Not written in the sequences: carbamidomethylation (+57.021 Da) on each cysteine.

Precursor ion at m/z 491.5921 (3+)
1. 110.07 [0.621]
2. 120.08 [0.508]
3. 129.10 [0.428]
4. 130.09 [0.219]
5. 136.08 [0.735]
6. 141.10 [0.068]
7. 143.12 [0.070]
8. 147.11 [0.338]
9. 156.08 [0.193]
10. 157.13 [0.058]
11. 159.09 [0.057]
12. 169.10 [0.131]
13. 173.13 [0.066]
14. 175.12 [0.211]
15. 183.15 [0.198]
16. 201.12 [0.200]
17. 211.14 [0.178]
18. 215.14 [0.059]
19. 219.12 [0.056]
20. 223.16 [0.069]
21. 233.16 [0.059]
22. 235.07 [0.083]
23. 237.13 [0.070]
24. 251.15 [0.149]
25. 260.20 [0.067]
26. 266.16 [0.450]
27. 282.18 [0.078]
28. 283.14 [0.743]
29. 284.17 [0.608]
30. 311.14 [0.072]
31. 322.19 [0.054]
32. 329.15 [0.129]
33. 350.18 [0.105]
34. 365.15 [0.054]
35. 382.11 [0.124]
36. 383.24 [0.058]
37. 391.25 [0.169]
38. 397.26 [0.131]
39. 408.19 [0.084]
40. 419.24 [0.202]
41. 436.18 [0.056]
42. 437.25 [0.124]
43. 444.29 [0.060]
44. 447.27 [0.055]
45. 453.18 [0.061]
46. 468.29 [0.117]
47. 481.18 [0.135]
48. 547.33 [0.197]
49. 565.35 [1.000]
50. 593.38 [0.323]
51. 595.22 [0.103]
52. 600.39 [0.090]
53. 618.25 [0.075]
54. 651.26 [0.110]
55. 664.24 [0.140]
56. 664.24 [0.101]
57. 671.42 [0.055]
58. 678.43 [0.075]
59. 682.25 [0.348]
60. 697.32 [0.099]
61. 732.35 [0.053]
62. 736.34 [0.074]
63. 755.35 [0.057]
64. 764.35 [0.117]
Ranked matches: {"SM(+15.99)M(+15.99)VNSLIPALHK": "secure"}
Chemical formula: C63H109N17O19S2
Calculated mass: 1471.7527 Da
Cleavages seen: 11 of 12
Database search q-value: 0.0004
Order taken from the database: S1-M2
Peak assignments: [(110.07, "immonium H"), (129.10, "y1-H2O"), (130.09, "y1-NH3"), (147.11, "y1"), (235.07, "b2"), (266.16, "y2-H2O"), (282.18, "int. IPA"), (284.17, "y2"), (322.19, "int. ALH"), (382.11, "b3"), (397.26, "y3"), (419.24, "int. PALH"), (453.18, "a4"), (468.29, "y4"), (481.18, "b4"), (565.35, "y5"), (595.22, "b5"), (618.25, "b6-CH4SO"), (664.24, "b6-H2O"), (678.43, "y6"), (682.25, "b6")]

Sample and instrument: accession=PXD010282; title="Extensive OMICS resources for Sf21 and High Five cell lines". The study covers Spodoptera frugiperda and Trichoplusia ni. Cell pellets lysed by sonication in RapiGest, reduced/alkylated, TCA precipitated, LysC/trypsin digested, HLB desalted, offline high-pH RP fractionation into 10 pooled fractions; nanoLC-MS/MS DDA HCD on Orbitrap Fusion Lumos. Experimental condition: strain: Sf21; material: cells; extract: tryptic peptides, high pH reversed-phase prefractionated; method: MaxQuant Andromeda peak list, HCD FTMS. Enzyme used for proteolysis: trypsin. Where isotope peaks gave a fragment's charge, it was converted to its singly charged m/z.